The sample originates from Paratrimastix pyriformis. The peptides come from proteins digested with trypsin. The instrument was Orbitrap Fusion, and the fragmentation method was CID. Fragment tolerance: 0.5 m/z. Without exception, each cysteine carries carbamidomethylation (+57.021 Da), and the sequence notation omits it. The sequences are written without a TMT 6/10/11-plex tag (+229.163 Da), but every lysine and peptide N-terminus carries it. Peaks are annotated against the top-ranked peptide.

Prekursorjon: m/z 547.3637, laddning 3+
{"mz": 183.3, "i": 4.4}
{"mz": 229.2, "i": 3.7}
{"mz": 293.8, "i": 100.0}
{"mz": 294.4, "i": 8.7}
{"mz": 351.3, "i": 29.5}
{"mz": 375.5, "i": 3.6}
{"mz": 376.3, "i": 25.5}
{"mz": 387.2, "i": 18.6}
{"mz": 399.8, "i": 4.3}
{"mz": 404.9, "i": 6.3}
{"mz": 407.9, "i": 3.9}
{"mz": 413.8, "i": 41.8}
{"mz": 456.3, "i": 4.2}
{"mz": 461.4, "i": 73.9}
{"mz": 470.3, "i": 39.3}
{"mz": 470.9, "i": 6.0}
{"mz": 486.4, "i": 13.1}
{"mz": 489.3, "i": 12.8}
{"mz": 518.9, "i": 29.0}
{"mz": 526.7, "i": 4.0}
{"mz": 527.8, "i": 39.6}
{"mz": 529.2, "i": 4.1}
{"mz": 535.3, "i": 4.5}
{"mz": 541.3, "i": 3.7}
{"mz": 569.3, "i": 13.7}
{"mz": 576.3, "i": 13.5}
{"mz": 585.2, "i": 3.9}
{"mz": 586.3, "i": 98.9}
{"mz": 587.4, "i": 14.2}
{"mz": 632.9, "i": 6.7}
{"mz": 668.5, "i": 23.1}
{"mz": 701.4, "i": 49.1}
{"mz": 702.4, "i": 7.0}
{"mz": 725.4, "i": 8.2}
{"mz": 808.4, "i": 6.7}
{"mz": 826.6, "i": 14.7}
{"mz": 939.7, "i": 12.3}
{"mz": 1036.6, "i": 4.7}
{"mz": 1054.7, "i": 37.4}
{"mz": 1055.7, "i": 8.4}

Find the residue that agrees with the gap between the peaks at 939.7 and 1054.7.
That is a gap of 115.0, so it matches aspartate (D) (residue mass 115.0).

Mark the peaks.
y1 +K: 376.3
y2 +I: 489.3
y3 +P: 586.3
y3++: 293.8
y4 +D: 701.4
y4++: 351.3
y5++ +L: 407.9
b2 +LI: 456.3
b3 +L: 569.3
b4 +V: 668.5
b5 +G: 725.4
b6 +T: 826.6
b6++: 413.8
b7 +L: 939.7
b7++: 470.3
b8 +D: 1054.7
b8++: 527.8
b9++ +P: 576.3
b10++ +I: 632.9
b6-H2O++: 404.9
b7-H2O++: 461.4
b8-H2O: 1036.6
b8-H2O++: 518.9
y3 isotope: 587.4
y4 isotope: 702.4
b8 isotope: 1055.7

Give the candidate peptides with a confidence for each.
- LILVGTLDPIK [0.99]

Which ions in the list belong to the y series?
y1, y2, y3, y4 and y5.

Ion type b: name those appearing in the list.
b2, b3, b4, b5, b6, b7, b8, b9 and b10.

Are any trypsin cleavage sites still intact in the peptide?
Missed cleavages: none.